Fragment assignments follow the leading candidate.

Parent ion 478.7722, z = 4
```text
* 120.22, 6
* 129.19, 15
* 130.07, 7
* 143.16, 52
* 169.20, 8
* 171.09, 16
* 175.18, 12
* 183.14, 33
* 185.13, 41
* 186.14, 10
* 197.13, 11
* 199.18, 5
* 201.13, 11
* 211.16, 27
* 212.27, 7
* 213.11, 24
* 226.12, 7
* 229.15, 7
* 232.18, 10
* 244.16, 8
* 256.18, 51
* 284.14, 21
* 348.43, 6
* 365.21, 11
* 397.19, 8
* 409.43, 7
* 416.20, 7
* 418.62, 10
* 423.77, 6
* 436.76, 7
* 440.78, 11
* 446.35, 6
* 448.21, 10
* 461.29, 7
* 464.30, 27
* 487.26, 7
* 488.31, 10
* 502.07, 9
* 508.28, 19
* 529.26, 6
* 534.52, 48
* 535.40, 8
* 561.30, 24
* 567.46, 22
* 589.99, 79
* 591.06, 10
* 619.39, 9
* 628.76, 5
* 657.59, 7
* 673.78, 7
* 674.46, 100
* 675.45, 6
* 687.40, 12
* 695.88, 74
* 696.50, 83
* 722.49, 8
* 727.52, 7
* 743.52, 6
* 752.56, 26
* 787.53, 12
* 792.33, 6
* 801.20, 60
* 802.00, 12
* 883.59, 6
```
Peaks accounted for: y10^2 at 589.99 | y12^2 at 695.88 | y14^2 at 801.20 | y14^3 at 534.52 | a2 at 185.13 | y12^3 at 464.30 | y13^2 at 752.56 | b2 at 213.11 | y15^3 at 567.46 | a3 at 284.14 | y4 at 508.28 | y1 at 175.18 | y8^2 at 448.21 | b14^3 at 488.31 | b6 at 619.39 | y13^3 at 502.07 | y3^2 at 226.12 | b4 at 409.43
Call: LVVPLPDKRGDVDGYIR
Estimated probability: 0.99
Mods: none
Formula: C86H142N24O25
Calculated mass: 1911.0578 Da
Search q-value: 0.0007

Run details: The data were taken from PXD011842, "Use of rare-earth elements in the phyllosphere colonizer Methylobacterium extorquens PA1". The material is from Methylorubrum extorquens PA1. The enzyme used for digestion was trypsin. Note that the data were acquired on Orbitrap Fusion with HCD fragmentation. The fragment scans are low resolution (about ±0.5 m/z).